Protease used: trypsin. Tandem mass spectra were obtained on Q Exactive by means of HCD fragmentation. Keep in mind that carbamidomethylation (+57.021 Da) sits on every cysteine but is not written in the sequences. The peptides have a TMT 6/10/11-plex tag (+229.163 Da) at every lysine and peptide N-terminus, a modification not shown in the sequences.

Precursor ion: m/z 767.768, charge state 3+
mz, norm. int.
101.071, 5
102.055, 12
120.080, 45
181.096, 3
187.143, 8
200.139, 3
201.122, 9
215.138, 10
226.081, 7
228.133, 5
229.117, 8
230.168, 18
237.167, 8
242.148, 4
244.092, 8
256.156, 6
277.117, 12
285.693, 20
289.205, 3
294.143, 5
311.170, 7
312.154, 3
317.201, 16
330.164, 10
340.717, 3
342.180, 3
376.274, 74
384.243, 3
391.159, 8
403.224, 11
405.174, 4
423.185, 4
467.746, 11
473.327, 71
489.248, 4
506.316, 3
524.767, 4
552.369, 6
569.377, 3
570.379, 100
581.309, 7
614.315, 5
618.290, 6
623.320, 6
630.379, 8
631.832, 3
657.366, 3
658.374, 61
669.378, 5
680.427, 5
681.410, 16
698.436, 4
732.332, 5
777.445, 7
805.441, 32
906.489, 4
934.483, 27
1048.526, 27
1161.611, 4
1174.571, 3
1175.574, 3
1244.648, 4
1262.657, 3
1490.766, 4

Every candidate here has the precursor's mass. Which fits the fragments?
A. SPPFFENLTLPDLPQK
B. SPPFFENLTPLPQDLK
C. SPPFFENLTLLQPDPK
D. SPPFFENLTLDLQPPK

D, i.e. SPPFFENLTLDLQPPK.

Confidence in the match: 99%
Ions assigned: 570.38 y3, 376.27 y1, 473.33 y2, 658.37 b4, 120.08 F immonium, 805.44 b5, 934.48 b6, 1048.53 b7, 285.69 y3^2, 230.17 cleaved tag, 317.20 b1, 681.41 y4-17, 102.06 E immonium, 277.12 int. FE, 330.16 int. TLD, 215.14 int. LT, 201.12 int. LD-28, 187.14 int. LT-28, 630.38 a4, 391.16 int. FEN, 244.09 int. EN, 229.12 int. LD, 237.17 y2^2, 777.45 a5, 226.08 int. EN-18, 618.29 int. PPFFE, 552.37 y3-18, 732.33 int. PPFFEN, 101.07 Q immonium, 680.43 y4-18, 228.13 int. NL, 1490.77 b11, 698.44 y4, 1244.65 b9-18, 489.25 int. PPFF, 1161.61 b8, 906.49 a6, 242.15 int. LQ, 200.14 int. NL-28, 312.15 int. TLD-18, 342.18 int. PPF, 1262.66 b9, 289.21 a1